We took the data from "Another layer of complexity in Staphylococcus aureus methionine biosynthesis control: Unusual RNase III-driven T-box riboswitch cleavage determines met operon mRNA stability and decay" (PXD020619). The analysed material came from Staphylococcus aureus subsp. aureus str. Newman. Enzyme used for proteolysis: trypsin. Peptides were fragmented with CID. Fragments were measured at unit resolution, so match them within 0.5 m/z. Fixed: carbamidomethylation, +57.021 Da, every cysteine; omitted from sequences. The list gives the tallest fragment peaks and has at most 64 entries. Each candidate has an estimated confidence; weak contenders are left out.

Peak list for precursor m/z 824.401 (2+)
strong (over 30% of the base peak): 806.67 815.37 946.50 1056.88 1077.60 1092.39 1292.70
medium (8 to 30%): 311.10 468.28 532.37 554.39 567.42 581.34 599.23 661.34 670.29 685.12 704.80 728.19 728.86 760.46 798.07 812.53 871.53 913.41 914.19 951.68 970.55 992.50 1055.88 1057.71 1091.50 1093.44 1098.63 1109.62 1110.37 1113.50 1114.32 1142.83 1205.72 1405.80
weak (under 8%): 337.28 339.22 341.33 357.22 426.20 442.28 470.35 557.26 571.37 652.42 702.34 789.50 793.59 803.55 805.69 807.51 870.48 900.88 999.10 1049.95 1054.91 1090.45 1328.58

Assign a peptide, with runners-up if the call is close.
1) QNISQMWVETEFK[Label:13C(6)15N(2)]	99%

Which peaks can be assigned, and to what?
532.37 [y4] | 661.34 [y5 +E] | 760.46 [y6 +V] | 946.50 [y7 +W] | 1077.60 [y8 +M] | 1205.72 [y9 +Q] | 1292.70 [y10 +S] | 1405.80 [y11 +I] | 571.37 [b5] | 702.34 [b6 +M] | 339.22 [b3-NH3] | 426.20 [b4-NH3] | 554.39 [b5-NH3] | 870.48 [b7-H2O] | 970.55 [b8-NH3] | 1098.63 [b9-H2O] | 1328.58 [b11-H2O] | 815.37 [precursor-H2O(2+)]

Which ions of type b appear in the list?
b5 and b6.